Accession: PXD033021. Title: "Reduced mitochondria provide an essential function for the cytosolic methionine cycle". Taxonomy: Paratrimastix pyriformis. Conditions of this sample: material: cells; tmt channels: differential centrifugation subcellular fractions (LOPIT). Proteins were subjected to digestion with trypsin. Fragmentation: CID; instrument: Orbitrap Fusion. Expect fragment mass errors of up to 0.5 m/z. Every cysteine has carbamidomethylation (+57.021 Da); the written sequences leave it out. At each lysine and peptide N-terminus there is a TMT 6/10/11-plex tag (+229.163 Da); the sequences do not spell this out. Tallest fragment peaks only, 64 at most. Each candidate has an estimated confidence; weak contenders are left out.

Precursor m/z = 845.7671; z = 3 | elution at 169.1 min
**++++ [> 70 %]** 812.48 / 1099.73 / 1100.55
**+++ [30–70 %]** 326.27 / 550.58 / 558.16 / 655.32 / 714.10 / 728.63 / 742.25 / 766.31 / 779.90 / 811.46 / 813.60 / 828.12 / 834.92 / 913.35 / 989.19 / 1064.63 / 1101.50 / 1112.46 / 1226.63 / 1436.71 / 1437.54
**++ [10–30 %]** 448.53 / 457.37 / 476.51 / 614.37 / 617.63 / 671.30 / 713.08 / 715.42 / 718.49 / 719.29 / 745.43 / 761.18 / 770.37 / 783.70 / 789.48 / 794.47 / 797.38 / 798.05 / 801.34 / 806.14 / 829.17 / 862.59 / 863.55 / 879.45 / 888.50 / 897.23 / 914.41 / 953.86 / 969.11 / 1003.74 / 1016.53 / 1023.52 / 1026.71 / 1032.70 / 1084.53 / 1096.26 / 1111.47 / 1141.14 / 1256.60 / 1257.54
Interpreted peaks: y(4) at 558.16; y(5) at 671.30; y(6) at 742.25; y(10) at 1111.47; y(11) at 1226.63; y(13) at 1436.71; b(4) at 614.37; b(6) at 812.48; b(7) at 913.35; b(9) at 1099.73; b(11)^2+ at 655.32; b(12)^2+ at 713.08; b(6)-H2O at 794.47; b(16)-H2O^2+ at 888.50; b(6) M+1 at 813.60; b(7) M+1 at 914.41
Best hit: VGLDVVTGEPIDPQSGAIFDNY - highly likely
PTMs: only the fixed ones
Error: +2.0 ppm
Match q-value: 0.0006
Organism: Paratrimastix pyriformis
Specificity: one end was not made by the enzyme